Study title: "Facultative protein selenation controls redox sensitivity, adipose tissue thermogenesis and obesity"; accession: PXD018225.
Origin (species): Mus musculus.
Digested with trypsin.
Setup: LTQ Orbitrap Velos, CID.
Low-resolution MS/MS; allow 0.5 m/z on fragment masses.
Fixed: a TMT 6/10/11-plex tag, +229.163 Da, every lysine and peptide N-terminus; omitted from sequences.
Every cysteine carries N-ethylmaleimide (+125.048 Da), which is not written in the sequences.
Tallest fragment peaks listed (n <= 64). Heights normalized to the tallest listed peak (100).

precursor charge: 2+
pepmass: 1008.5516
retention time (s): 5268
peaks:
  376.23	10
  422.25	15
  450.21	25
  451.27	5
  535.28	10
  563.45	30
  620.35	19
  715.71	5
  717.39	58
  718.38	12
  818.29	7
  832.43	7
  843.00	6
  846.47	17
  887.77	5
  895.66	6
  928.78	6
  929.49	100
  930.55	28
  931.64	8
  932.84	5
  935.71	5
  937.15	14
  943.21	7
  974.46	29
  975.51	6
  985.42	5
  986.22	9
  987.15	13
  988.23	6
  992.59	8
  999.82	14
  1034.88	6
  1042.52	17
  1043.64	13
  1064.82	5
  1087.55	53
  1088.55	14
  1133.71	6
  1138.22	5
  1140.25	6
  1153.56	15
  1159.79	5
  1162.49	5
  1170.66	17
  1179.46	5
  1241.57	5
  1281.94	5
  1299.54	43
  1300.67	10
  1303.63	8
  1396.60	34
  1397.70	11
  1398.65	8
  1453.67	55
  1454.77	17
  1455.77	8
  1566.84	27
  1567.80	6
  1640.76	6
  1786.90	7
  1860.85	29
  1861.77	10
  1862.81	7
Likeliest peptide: GYLGPEQLPDCLK
Estimated probability: 99%
Elemental formula: C86[13C]8H148N18[15N]2O26S
Calculated monoisotopic mass: 2015.0803 Da
Intensity explained: 74%
Bonds covered: 9 of 12
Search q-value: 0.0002
Neutral mass: 2015.089 Da
Peak annotations: 376.23 y_1, 422.25 a_2, 450.21 b_2, 451.27 b_2 iso1, 535.28 a_3, 563.45 b_3, 620.35 b_4, 717.39 y_3 or b_5, 832.43 y_4, 846.47 b_6, 929.49 y_5, 930.55 y_5 iso1, 974.46 b_7, 975.51 b_7 iso1, 999.82 precursor-H2O^2, 1042.52 y_6, 1043.64 y_6 iso1, 1087.55 b_8, 1088.55 b_8 iso1, 1153.56 y_7-NH3, 1170.66 y_7, 1299.54 y_8, 1300.67 y_8 iso1, 1396.60 y_9, 1397.70 y_9 iso1, 1453.67 y_10, 1454.77 y_10 iso1, 1566.84 y_11, 1567.80 y_11 iso1, 1640.76 b_12